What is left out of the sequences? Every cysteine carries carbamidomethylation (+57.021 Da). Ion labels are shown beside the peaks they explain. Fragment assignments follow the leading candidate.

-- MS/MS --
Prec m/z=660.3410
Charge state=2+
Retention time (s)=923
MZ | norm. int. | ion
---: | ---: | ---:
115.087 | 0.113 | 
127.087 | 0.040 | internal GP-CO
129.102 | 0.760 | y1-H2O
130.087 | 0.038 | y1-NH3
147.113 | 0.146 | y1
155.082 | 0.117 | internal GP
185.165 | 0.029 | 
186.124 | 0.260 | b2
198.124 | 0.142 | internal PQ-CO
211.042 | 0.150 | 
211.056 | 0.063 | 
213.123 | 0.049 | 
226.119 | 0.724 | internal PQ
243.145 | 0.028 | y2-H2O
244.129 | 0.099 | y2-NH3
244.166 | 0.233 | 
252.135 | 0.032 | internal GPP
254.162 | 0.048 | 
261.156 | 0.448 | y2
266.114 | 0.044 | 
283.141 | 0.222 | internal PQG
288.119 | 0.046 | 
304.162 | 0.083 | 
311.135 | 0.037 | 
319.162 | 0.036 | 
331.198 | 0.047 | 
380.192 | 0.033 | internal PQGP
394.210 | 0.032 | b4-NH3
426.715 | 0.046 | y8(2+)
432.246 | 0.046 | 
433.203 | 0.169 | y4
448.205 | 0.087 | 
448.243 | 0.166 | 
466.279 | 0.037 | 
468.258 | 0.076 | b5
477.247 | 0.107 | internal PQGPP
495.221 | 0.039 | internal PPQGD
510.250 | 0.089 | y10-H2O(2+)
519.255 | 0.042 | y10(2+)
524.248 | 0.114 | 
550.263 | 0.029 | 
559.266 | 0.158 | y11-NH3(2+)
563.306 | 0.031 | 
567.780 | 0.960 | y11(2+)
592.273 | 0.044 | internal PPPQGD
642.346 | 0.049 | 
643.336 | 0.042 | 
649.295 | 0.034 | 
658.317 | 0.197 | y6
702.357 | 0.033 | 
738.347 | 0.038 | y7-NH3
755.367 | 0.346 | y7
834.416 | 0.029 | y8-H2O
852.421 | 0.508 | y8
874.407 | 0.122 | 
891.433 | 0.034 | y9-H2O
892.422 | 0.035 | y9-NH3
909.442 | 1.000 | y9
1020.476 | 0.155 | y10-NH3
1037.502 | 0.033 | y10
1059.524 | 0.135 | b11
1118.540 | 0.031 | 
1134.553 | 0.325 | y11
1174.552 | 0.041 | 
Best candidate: GKPQGPPPQGDNK
Confidence: very strong
Modifications: none | Formula: C56H90N18O19 | Precursor error: +3.4 ppm | Share of listed intensity explained: 81% | Bonds covered: 9 of 12 | Protein: Basic salivary proline-rich protein 2 (PRB2, P02812) | Precursor neutral mass: 1318.667 Da | Order not fixed by the main ion series: G1-K2, P8-Q9, G10-D11

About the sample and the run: The specimen is from Homo sapiens. The sample: material: stimulated saliva; extract: LysC and trypsin digest; method: nano-LC C18 reversed phase, Q Exactive HF, top12 DDA HCD. Precursors were fragmented using HCD.